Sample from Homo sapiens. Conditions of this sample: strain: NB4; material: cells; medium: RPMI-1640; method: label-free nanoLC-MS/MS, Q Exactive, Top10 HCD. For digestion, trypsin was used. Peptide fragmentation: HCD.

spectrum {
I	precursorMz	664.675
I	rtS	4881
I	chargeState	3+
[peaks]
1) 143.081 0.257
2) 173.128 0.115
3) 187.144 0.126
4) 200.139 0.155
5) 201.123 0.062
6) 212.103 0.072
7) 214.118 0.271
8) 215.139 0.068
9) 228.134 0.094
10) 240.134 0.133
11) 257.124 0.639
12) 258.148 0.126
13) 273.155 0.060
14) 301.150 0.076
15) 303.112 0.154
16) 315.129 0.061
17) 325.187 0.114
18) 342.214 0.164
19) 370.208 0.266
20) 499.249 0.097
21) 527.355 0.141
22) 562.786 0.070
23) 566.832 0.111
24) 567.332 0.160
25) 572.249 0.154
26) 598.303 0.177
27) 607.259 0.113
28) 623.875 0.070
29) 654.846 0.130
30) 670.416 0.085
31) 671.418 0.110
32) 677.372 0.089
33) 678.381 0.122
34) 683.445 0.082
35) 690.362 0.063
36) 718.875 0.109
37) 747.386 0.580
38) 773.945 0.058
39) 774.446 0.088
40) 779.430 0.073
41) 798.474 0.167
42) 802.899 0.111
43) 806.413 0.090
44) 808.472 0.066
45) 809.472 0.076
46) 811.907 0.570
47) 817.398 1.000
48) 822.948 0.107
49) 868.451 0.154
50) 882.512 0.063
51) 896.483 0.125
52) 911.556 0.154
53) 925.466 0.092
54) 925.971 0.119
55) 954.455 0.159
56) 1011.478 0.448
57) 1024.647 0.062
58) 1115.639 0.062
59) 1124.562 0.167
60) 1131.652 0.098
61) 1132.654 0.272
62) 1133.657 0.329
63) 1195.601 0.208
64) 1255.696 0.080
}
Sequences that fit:
* (carb)-VNIEGGAIALGHPLGASGC(cam)R, 99%
Modifications: carbamylation on the N-terminus and carbamidomethylation on C19
Molecular formula: C83H138N28O27S
Explained intensity: 57%
Bonds covered: 13 of 19
Protein match: Acetyl-CoA acetyltransferase, cytosolic (ACAT2, Q9BWD1)
Location: 342-361
Taxon: Homo sapiens
Observed mass: 1991.003 Da
Fragment annotation: 143.081 [b_1], 200.139 [int NI-CO], 228.134 [int NI], 257.124 [b_2], 315.129 [int EGGA], 342.214 [a_3], 370.208 [b_3], 499.249 [b_4], 562.786 [y_11++], 598.303 [y_12++], 607.259 [y_6], 654.846 [y_13++], 690.362 [y_14++], 718.875 [y_15++], 747.386 [y_16++], 802.899 [y_17-H2O++], 811.907 [y_17++], 817.398 [y_8], 868.451 [b_9], 925.466 [y_19++], 925.971 [y_19++ M+1], 954.455 [y_9], 1011.478 [y_10], 1124.562 [y_11], 1195.601 [y_12]